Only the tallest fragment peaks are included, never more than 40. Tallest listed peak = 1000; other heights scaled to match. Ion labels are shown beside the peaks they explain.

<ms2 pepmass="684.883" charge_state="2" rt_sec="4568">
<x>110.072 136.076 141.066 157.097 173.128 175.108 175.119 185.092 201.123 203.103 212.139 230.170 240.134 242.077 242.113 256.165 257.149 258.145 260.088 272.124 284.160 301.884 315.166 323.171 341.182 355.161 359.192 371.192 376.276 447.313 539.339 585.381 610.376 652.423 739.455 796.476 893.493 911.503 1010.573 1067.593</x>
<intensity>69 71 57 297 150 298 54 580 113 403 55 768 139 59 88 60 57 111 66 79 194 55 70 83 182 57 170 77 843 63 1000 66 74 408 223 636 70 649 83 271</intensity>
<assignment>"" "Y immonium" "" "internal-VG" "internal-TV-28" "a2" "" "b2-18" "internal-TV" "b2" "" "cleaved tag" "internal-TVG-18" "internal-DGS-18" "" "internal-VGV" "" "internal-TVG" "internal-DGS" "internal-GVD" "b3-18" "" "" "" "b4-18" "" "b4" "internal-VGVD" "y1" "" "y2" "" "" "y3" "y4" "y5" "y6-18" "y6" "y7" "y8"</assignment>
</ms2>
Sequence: TTVGVDGSLYK[TMT6plex] (99%)
Chemical formula: C58[13C]4H102N13[15N]O20; Calculated monoisotopic mass: 1367.7499 Da; Bond coverage: 9 of 10; Source protein: Hexokinase-1 (Hk1, P17710); Location: 464-474; Species: Mus musculus; Residues whose order the peaks leave open: none

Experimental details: The sample was prepared from Mus musculus. Sample details: material: heart; mixed conditions: sexes and strains or genotypes in one TMT set; fraction: 3. Protease: trypsin. How were the spectra acquired? On Q Exactive HF, using HCD.